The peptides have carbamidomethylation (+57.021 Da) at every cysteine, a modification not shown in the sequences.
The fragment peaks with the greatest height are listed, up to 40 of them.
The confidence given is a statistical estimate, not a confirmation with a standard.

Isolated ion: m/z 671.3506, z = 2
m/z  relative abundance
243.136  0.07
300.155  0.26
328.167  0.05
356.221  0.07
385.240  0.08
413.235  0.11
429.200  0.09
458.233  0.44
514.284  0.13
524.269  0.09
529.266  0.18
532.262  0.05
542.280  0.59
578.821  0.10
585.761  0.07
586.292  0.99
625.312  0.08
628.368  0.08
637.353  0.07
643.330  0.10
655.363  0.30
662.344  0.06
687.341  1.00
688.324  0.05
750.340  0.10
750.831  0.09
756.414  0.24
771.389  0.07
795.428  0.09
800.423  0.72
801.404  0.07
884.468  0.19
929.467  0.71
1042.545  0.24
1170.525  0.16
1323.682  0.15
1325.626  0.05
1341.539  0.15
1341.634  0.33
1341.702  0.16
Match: GEIIELTGAPEGR - 0.99
Theoretical neutral mass: 1340.6936 Da; Precursor error: -5.2 ppm; Bond coverage: 7 of 12; Source protein: Carboxyl-terminal protease (Amuc_1631, B2UM07); Location: 369-381; Precursor neutral mass: 1340.687 Da; Residues the ladder does not order: G1-I3, P10-R13
Fragment assignments: 300.155 = b3, 385.240 = a4, 413.235 = b4, 458.233 = y4, 514.284 = a5, 524.269 = b5-H2O, 529.266 = y5, 542.280 = b5, 586.292 = y6, 637.353 = b6-H2O, 655.363 = b6, 662.344 = precursor-H2O++, 687.341 = y7, 756.414 = b7, 795.428 = b8-H2O, 800.423 = y8, 884.468 = b9, 929.467 = y9, 1042.545 = y10, 1341.702 = precursor

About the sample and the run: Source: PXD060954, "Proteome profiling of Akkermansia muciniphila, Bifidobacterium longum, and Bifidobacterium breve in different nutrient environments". Biological source: Akkermansia muciniphila ATCC BAA-835. The study asks how glycans shape growth and protein expression of Akkermansia muciniphila, Bifidobacterium breve and Bifidobacterium longum in monoculture and pairwise co-culture. Cultures were grown anaerobically for 24 h in BHI base medium alone or with glucose + N-acetylglucosamine, mucin or arabinoxylan, with three biological replicates each, and analysed by label-free proteomics. Recorded for this sample: strain: ATCC BAA-835; treatment: monoculture; medium: BHI base medium; material: cell pellet; time: 24 h. Proteins were proteolysed with trypsin. Tandem mass spectra were obtained on timsTOF Pro.